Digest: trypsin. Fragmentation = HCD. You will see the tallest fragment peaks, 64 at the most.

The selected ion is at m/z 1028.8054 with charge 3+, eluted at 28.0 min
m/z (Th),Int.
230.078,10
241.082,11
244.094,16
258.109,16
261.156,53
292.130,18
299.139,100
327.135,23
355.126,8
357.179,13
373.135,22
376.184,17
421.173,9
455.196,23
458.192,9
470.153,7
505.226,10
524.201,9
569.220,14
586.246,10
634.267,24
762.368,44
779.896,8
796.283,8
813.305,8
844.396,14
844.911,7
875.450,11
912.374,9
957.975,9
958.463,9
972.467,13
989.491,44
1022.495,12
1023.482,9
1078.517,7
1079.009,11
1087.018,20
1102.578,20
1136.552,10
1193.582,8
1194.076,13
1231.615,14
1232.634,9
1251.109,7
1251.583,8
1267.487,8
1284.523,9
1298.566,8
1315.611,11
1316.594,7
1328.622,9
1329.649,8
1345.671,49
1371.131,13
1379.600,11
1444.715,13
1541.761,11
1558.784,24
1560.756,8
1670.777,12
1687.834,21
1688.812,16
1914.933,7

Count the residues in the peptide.
25 residues.

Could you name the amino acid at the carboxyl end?
Lysine (K)

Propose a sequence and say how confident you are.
{"YYQEDNVEENIENVNEINIKEEDNK": "99%"}

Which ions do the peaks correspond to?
[(261.16, "y2"), (376.18, "y3"), (505.23, "y4"), (634.27, "y5"), (762.37, "y6"), (875.45, "y7"), (989.49, "y8"), (1102.58, "y9"), (1231.62, "y10"), (1345.67, "y11"), (1444.72, "y12"), (1558.78, "y13"), (779.90, "y13 2+"), (1687.83, "y14"), (844.40, "y14 2+"), (1914.93, "y16"), (957.98, "y16 2+"), (1022.50, "y17 2+"), (1087.02, "y18 2+"), (1136.55, "y19 2+"), (1193.58, "y20 2+"), (1251.11, "y21 2+"), (1315.61, "y22 2+"), (327.14, "b2"), (455.20, "b3"), (813.31, "b6"), (912.37, "b7"), (1284.52, "b10"), (972.47, "y8-NH3"), (1328.62, "y11-NH3"), (1541.76, "y13-NH3"), (1670.78, "y14-NH3"), (1078.52, "y18-NH3 2+"), (1371.13, "y23-NH3 2+"), (796.28, "b6-NH3"), (1267.49, "b10-NH3"), (1379.60, "b11-H2O"), (299.14, "a2"), (230.08, "DN internal"), (244.09, "EN internal"), (258.11, "QE internal"), (292.13, "YQ internal"), (355.13, "QED-H2O internal"), (357.18, "ENI internal"), (373.14, "QED internal"), (421.17, "YQE internal"), (458.19, "EDNV internal"), (1194.08, "y20 2+ isotope")]

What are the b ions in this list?
b2, b3, b6, b7 and b10.

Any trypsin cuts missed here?
Yes: after K20 (1 in all).